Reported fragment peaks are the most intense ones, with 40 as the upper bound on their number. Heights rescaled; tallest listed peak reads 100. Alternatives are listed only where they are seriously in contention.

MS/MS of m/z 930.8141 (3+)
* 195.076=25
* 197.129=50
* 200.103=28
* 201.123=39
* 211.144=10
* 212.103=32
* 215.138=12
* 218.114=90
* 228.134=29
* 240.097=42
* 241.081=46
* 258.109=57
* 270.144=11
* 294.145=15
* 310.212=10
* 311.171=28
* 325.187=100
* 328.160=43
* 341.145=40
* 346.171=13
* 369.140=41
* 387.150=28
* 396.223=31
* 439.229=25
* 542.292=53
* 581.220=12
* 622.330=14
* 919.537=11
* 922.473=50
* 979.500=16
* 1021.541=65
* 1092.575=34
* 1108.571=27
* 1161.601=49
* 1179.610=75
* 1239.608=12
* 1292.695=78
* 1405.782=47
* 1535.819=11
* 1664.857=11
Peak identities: 218.114 y2 +AQ, 346.171 y3 +Q, 542.292 y5 +PV, 201.123 b2 +SL, 922.473 b9, 1021.541 b10 +V, 1108.571 b11 +S, 1179.610 b12 +A, 1292.695 b13 +L, 1405.782 b14 +I, 200.103 y2-H2O, 328.160 y3-H2O, 1664.857 y15-H2O, 270.144 b3-H2O, 1161.601 b12-H2O, 197.129 int PV, 212.103 int NP, 215.138 int TI, 228.134 int LN, 240.097 int EQ-H2O, 258.109 int EQ, 311.171 int NPV, 325.187 int INP, 369.140 int EEQ-H2O, 387.150 int EEQ, 396.223 int PVQA, 439.229 int NPVQ
First choice: SLSAQALNHVSALIEEQETINPVQAQ
Match confidence: strong, 90%
Modifications: none | Precursor error: +0.3 ppm | Intensity explained: 82% | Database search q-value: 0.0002 | Observed mass: 2789.420 Da | Specificity: one end was not made by the enzyme | Order not shown by the fragments: S1-L2, S3-H9, E15-N21, P22-V23, A25-Q26

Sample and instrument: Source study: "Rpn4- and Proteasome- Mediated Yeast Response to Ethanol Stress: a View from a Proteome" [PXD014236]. The sample derives from Saccharomyces cerevisiae. Proteolysis: trypsin. Acquired on Q Exactive HF.